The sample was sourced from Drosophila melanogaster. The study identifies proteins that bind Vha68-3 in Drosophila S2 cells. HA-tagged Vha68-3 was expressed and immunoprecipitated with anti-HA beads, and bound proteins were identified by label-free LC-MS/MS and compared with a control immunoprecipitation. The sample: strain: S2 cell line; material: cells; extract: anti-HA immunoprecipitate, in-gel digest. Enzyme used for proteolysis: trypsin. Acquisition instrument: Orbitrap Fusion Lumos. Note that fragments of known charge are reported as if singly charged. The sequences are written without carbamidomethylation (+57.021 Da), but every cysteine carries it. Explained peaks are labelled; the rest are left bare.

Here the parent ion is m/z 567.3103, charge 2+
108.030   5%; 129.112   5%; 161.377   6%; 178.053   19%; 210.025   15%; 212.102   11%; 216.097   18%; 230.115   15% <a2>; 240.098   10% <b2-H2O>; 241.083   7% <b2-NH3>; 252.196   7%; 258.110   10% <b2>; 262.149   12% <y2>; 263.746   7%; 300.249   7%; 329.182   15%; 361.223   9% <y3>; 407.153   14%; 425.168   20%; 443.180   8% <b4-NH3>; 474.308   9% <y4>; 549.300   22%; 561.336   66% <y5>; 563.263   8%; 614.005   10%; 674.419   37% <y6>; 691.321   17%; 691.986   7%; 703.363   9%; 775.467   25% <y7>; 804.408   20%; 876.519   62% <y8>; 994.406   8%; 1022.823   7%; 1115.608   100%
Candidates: {"QETTLSLVSR": "99%"}
Theoretical neutral mass: 1132.6088 Da; Precursor mass error: -2.4 ppm; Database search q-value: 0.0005; Species: Drosophila melanogaster; Order taken from the database: Q1-E2, S9-R10